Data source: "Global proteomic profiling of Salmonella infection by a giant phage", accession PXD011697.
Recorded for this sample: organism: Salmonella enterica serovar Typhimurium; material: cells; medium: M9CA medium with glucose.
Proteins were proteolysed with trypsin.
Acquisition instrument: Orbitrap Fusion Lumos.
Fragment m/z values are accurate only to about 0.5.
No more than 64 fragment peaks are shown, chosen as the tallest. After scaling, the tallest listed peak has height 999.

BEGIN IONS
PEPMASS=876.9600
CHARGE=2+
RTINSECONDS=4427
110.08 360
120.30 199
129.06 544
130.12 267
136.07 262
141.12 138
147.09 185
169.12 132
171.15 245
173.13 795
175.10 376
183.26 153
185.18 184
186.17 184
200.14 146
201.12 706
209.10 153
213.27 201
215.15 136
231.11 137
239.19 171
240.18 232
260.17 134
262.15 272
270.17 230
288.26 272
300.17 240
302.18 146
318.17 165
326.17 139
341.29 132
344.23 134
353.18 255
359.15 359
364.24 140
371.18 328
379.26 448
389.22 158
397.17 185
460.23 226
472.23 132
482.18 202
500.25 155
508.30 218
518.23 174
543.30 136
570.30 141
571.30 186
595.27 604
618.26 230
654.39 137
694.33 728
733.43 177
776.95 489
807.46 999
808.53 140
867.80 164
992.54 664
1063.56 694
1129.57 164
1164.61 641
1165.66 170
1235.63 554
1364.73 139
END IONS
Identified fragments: 175.10 y1+ +R, 379.26 y3+ +FG, 508.30 y4+ +E, 595.27 y5+ +S, 694.33 y6+ +V, 807.46 y7+ +I, 992.54 y8+ +K(+57.02), 1063.56 y9+ +A, 1164.61 y10+ +T, 1235.63 y11+ +A, 618.26 y11++, 1364.73 y12+ +E, 776.95 y14++ +ST, 201.12 b2+ +SL, 288.26 b3+ +S, 389.22 b4+ +T, 518.23 b5+ +E, 215.15 y2-NH3+, 270.17 b3-H2O+, 371.18 b4-H2O+, 500.25 b5-H2O+, 571.30 b6-H2O+, 173.13 a2+, 260.17 a3+, 733.43 y13++ or a8+, 867.80 parent-H2O++, 808.53 y7+ M+1, 1165.66 y10+ M+1
Putative peptide: SLSTEATAK(+57.02)IVSEFGR 0.90
Molecular formula: C75H125N21O27
Monoisotopic mass: 1751.9054 Da
Mass error: +0.0 ppm
Bonds covered: 13 of 15